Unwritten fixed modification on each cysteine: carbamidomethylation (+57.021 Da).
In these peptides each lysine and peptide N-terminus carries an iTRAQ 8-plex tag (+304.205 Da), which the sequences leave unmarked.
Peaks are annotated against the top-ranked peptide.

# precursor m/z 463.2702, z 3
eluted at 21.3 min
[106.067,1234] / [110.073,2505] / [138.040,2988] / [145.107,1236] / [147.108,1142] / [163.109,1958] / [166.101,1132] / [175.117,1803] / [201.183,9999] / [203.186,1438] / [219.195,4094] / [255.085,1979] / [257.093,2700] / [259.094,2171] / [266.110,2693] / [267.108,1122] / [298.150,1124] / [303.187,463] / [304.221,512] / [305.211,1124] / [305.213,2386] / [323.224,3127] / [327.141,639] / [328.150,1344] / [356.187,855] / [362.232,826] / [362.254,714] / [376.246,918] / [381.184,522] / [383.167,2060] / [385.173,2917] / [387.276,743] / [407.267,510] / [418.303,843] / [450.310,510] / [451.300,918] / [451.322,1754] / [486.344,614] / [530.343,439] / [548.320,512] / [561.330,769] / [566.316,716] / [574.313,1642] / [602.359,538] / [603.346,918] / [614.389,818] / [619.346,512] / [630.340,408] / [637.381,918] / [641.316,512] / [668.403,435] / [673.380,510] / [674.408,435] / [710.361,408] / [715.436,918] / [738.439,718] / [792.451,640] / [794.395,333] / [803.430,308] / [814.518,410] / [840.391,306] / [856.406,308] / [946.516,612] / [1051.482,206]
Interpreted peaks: 175.117 is y1, 305.211 is tag ion, 362.232 is b1, 387.276 is y3, 486.344 is y4, 574.313 is b3, 614.389 is y5, 673.380 is b4, 715.436 is y6, 814.518 is y7
Candidate: GPDVTQVLVR (prob. 90%)
Mods: only the fixed ones | Precursor error: -18.0 ppm | Cleavages seen: 7 of 9 | Precursor neutral mass: 1386.789 Da | Residues the ladder does not order: P2-D3, L8-V9

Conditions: Organism(s): Arachis hypogaea. Sample conditions: run type: fraction series; material: shell; extract: high-pH reversed-phase peptide fraction; itraq channels: mixed treatment conditions. Proteolysis: trypsin. Tandem mass spectra were obtained on TripleTOF 5600.